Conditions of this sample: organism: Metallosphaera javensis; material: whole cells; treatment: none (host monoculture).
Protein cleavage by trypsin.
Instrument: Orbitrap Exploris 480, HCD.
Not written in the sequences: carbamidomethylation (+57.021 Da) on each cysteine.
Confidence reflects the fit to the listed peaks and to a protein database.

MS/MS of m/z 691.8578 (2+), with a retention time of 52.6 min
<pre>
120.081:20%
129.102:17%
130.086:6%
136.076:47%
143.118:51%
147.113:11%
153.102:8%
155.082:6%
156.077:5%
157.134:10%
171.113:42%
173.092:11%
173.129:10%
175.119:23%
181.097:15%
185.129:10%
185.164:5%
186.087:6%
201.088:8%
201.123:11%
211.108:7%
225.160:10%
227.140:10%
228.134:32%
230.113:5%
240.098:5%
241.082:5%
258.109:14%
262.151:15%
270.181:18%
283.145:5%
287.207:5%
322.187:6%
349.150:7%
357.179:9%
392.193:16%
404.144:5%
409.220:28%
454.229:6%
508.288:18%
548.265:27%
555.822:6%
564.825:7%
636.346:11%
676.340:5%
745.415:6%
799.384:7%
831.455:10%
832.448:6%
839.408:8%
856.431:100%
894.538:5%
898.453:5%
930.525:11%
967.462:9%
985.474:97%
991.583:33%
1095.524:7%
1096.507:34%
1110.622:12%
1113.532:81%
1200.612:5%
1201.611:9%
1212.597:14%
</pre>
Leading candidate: GLVQEYGQVFSR (secure)
Mods: none; Molecular formula: C62H95N17O19; Theoretical neutral mass: 1381.6990 Da; Error: +1.5 ppm; Bond coverage: 9 of 11; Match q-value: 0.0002; Residues the ladder does not order: G1-L2, Y6-G7
Peak annotations:
immonium F	120.08
immonium Y	136.08
a2	143.12
b2-18	153.10
b2	171.11
y1	175.12
GQ internal	186.09
VQ internal	228.13
QE-28 internal	230.11
QE-18 internal	240.10
QE internal	258.11
y2	262.15
b3	270.18
YGQ internal	349.15
VQE internal	357.18
y3-17	392.19
y3	409.22
y4	508.29
y9-18^2+	548.27
y5	636.35
y6-17	676.34
y7-17	839.41
y7	856.43
y8-18	967.46
y8	985.47
y9-18	1095.52
y9-17	1096.51
y9	1113.53
y10	1212.60